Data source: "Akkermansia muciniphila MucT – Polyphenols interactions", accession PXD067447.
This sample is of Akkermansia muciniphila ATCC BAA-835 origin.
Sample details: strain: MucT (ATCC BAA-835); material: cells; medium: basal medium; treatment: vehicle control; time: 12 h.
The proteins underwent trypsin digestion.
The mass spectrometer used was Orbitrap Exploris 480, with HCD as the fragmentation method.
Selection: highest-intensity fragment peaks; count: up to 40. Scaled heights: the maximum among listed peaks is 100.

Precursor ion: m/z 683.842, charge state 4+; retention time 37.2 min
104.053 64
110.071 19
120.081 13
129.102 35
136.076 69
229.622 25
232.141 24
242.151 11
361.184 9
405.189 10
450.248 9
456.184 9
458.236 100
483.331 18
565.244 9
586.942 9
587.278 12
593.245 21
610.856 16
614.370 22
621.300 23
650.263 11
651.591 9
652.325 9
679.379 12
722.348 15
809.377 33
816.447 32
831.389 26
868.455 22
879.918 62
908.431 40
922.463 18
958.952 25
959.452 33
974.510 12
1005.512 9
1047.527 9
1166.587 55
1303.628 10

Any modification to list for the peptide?
No, none to report.

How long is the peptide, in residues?
Residue count: 24.

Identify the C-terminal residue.
Arginine, R.

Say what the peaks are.
y2 +GR	232.141
y3 +E	361.184
y4 +P	458.236
y4++	229.622
y5 +Y	621.300
y6 +T	722.348
y7 +S	809.377
y7++	405.189
y8 +L	922.463
y10 +PF	1166.587
y11++ +H	652.325
y14++ +GWD	831.389
y15++ +P	879.918
y15+++	586.942
y16++ +G	908.431
y17++ +T	958.952
b4	483.331
b5 +M	614.370
b7 +AM	816.447
b9 +TG	974.510
b8-H2O++	450.248
b19-H2O++	1047.527
internal LQ	242.151
internal PGWD	456.184
internal PGWDH	593.245
M immonium	104.053
H immonium	110.071
F immonium	120.081
Y immonium	136.076
y15+++ M+1	587.278
y17++ M+1	959.452

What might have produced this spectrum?
KLQIMAMTGPGWDHPFLSTYPEGR, 99%

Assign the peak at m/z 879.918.
m/z 879.918 is labelled y15++, which refers to the last 15 residues (PGWDHPFLSTYPEGR), charge 2+.

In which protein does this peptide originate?
PUA domain containing protein (Amuc_1818, B2UN25), residues 400 to 423.

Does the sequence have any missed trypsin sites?
The count is 1, after K1.